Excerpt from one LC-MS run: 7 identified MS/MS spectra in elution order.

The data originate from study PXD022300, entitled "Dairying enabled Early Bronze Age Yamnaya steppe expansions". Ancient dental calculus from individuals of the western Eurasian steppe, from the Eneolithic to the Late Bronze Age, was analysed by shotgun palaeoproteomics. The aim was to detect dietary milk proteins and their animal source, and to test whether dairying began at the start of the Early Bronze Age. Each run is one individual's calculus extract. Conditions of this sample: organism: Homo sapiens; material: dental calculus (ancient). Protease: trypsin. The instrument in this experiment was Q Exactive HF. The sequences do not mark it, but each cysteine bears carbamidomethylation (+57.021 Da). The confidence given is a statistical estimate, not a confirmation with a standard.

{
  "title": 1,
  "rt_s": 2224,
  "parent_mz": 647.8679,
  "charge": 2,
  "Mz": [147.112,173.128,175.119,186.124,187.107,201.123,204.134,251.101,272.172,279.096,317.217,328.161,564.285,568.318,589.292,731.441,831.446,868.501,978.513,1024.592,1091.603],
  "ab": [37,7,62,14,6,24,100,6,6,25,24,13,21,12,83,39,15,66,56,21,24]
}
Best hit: AAQGVHGPLFIGK - 0.99
Explained intensity: 68% | Backbone bonds with an ion: 8 of 12
Marked peaks:
* 204.134 = y2
* 868.501 = y8
* 978.513 = b10
* 731.441 = y7
* 147.112 = y1
* 1091.603 = b11
* 317.217 = y3
* 1024.592 = y10
* 564.285 = b6
* 831.446 = b9
* 186.124 = y2-H2O
* 328.161 = b4
* 568.318 = y11-NH3++
* 187.107 = y2-NH3

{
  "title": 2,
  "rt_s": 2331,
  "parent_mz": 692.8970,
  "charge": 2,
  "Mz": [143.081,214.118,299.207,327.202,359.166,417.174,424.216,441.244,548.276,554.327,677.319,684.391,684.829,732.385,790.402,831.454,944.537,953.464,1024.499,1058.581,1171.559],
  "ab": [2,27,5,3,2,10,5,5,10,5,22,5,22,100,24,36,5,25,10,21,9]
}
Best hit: AAAINLVPTSTGAAK - 0.90
Explained intensity: 60% | Backbone bonds with an ion: 6 of 14
Marked peaks:
* 732.385 = y8
* 831.454 = y9
* 214.118 = b3
* 1058.581 = y11
* 299.207 = a4
* 424.216 = b5-NH3
* 944.537 = y10
* 441.244 = b5
* 554.327 = b6
* 327.202 = b4
* 143.081 = b2

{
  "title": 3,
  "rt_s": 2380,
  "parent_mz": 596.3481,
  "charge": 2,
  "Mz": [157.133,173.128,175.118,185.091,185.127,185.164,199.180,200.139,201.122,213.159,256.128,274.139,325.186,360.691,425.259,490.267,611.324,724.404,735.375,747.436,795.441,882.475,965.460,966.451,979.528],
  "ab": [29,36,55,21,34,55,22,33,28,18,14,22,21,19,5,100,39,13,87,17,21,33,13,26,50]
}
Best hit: VLPSAIADLHR - 0.99
Explained intensity: 60% | Backbone bonds with an ion: 7 of 10
Marked peaks:
* 490.267 = y9++
* 175.118 = y1
* 185.164 = a2
* 979.528 = y9
* 611.324 = y5
* 185.127 = internal AI
* 882.475 = y8
* 157.133 = internal AI-CO
* 185.091 = internal PS
* 795.441 = y7
* 213.159 = b2
* 256.128 = internal PSA
* 724.404 = y6
* 425.259 = y3

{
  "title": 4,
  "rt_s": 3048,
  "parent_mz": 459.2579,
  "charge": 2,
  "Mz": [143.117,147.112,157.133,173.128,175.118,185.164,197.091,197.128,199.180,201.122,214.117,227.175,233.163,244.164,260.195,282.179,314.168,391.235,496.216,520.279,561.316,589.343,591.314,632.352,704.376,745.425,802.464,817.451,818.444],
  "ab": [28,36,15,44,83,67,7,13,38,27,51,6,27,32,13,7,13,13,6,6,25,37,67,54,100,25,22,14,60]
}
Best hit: VNIAEMLK - 0.99
Explained intensity: 28% | Backbone bonds with an ion: 7 of 7
Marked peaks:
* 591.314 = y5
* 818.444 = y7
* 214.117 = b2
* 147.112 = y1
* 391.235 = y3
* 314.168 = internal IAE
* 260.195 = y2
* 197.091 = b2-NH3
* 520.279 = y4

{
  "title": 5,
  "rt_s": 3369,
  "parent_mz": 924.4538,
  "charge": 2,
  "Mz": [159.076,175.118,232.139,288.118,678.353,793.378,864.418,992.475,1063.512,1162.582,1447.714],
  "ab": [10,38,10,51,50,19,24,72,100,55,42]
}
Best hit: TGEIDGLVAGAADFEAVGR - 0.90
Explained intensity: 100% | Backbone bonds with an ion: 11 of 18
Marked peaks:
* 1063.512 = y11
* 992.475 = y10
* 1162.582 = y12
* 288.118 = b3
* 678.353 = y6
* 1447.714 = y15
* 175.118 = y1
* 864.418 = y8
* 793.378 = y7
* 232.139 = y2
* 159.076 = b2

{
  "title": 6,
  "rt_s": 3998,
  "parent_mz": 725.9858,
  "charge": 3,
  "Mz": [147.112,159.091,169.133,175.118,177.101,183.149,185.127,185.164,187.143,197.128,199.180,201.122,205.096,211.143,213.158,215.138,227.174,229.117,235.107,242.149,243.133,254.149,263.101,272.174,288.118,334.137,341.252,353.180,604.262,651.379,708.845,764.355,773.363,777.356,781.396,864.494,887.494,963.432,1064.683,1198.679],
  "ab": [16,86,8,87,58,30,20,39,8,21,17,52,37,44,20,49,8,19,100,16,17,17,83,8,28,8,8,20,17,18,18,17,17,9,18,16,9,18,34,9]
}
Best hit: DFVTTEFEPM(+15.99)WDAADVMR - 0.90
Explained intensity: 36% | Backbone bonds with an ion: 5 of 17
Marked peaks:
* 235.107 = a2
* 175.118 = y1
* 159.091 = immonium W
* 263.101 = b2
* 963.432 = y8
* 604.262 = y10++
* 777.356 = y7

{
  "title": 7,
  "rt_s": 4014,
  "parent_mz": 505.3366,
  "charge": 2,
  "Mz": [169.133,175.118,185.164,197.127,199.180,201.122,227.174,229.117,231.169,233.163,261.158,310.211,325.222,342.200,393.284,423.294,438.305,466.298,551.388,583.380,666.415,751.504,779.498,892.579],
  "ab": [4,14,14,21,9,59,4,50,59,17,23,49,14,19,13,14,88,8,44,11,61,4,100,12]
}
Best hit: DLIKPVILV - 0.98
Explained intensity: 80% | Backbone bonds with an ion: 5 of 8
Marked peaks:
* 779.498 = b7
* 438.305 = internal IKPV
* 666.415 = b6
* 201.122 = a2
* 231.169 = y2
* 229.117 = b2
* 310.211 = internal PVI
* 197.127 = internal PV
* 342.200 = b3
* 423.294 = internal PVIL
* 325.222 = internal KPV
* 892.579 = b8
* 199.180 = internal LI-CO
* 751.504 = a7
* 169.133 = internal PV-CO
* 227.174 = internal LI